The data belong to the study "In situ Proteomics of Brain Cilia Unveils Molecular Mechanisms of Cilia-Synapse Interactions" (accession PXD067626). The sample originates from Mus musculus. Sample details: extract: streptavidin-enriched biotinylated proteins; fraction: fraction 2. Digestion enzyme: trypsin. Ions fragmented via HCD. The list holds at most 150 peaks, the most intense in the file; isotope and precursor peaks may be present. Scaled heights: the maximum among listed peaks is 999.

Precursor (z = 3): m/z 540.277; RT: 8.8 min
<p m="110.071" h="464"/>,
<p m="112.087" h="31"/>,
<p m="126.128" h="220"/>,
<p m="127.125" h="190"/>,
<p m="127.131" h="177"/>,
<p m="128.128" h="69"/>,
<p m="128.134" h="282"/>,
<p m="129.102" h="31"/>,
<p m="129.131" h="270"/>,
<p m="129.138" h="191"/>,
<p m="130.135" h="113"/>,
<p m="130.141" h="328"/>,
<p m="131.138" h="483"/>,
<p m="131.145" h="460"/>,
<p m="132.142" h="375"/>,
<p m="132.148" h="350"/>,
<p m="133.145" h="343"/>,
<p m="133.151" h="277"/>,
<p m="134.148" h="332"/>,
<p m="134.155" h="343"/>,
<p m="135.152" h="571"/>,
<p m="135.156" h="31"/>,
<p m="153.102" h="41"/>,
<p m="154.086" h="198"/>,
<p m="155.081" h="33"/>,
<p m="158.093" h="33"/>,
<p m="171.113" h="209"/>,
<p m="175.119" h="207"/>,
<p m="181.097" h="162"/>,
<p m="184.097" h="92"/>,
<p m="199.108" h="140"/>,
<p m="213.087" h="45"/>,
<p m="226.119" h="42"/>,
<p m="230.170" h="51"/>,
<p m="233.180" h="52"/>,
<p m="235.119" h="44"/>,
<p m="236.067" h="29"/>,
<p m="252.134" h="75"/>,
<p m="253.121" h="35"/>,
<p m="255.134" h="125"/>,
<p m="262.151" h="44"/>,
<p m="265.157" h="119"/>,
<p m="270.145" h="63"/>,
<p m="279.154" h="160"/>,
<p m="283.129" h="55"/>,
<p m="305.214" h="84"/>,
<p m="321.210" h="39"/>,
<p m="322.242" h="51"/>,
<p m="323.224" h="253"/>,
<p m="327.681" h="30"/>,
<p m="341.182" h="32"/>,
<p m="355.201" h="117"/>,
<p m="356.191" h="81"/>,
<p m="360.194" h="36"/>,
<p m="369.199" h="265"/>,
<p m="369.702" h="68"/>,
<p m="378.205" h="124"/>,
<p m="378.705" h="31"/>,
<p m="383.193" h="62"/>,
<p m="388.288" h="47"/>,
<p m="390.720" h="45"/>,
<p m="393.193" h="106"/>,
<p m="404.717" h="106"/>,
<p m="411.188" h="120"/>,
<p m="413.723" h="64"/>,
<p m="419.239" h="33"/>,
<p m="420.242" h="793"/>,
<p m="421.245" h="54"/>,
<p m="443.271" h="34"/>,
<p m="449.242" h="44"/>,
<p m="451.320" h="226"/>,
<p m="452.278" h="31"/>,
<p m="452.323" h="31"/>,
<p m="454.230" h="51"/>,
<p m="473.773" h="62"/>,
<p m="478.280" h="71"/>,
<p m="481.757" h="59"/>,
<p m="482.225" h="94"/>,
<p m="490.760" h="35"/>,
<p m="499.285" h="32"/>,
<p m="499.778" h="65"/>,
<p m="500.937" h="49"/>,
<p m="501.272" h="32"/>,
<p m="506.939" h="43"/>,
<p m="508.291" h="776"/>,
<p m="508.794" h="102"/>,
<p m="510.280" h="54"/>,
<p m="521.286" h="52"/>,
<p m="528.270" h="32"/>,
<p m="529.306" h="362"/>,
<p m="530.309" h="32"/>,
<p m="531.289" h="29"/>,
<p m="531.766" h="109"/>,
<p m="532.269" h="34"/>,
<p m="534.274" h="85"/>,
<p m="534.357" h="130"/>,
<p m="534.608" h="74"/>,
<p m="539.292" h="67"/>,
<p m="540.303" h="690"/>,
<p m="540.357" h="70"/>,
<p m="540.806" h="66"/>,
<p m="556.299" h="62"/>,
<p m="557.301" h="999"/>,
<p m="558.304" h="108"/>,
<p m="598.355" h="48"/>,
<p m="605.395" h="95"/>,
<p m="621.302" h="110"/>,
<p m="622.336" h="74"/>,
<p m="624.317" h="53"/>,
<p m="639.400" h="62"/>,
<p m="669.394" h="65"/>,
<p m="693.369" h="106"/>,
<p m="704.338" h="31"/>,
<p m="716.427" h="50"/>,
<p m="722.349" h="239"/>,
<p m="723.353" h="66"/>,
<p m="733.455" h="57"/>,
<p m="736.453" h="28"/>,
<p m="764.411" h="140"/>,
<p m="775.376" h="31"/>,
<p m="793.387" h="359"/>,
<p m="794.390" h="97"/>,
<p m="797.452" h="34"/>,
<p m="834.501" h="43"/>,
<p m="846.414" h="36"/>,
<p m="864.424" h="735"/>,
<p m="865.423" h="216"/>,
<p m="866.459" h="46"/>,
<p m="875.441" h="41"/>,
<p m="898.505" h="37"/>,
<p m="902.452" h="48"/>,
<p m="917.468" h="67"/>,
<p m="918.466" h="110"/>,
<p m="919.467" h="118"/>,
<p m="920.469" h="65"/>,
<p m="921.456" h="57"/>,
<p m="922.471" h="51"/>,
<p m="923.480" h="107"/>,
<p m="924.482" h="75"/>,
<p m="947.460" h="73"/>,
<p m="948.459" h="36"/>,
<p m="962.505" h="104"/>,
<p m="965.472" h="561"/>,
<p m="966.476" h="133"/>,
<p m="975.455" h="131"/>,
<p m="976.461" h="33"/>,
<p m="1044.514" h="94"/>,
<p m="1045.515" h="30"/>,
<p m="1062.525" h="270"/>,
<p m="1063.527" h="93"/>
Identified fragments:
y(1)	175.119
y(2)	262.151
y(3)	393.193
y(4)	621.302
y(5)	722.349
y(6)	793.387
y(7)	864.424
y(8)	965.472
y(9)	1062.525
y(9)(2+)	531.766
b(1)	420.242
b(2)	557.301
b(2)(2+)	279.154
b(3)(2+)	327.681
b(4)(2+)	378.205
b(5)(2+)	413.723
b(6)(2+)	449.242
y(1)-NH3	158.093
y(5)-H2O	704.338
y(6)-H2O	775.376
y(7)-H2O	846.414
y(8)-H2O	947.460
y(9)-H2O	1044.514
b(2)-H2O(2+)	270.145
b(4)-H2O(2+)	369.199
b(5)-H2O(2+)	404.717
b(7)-H2O(2+)	490.760
a(2)	529.306
prec-H2O(3+)	534.274
int PT-CO	171.113
int PT-H2O	181.097
int PT	199.108
int HP	235.119
int PTAA	341.182
Imm-H	110.071
Imm-R-NH3	112.087
tag ion	305.214
reporter	126.128
reporter	127.125
reporter	127.131
reporter	128.128
reporter	128.134
reporter	129.131
reporter	129.138
reporter	130.135
reporter	130.141
reporter	131.138
reporter	131.145
reporter	132.142
reporter	132.148
reporter	133.145
reporter	133.151
reporter	134.148
reporter	134.155
reporter	135.152
reporter	135.156
b(4)-H2O(2+) isotope	369.702
b(4)(2+) isotope	378.705
b(1) isotope	421.245
a(2) isotope	530.309
y(9)(2+) isotope	532.269
prec-H2O(3+) isotope	534.608
b(2) isotope	558.304
y(5) isotope	723.353
y(6) isotope	794.390
y(7) isotope	865.423
y(8)-H2O isotope	948.459
y(8) isotope	966.476
y(9)-H2O isotope	1045.515
y(9) isotope	1063.527
Assignment: (tmtpro)-DHPTAATK(succ)MSR
Assignment confidence: 90%
Could also be: nothing close
Elemental formula: C61[13C]7H112N18[15N]2O23S; Matched intensity: 67%; Residues whose order the peaks leave open: none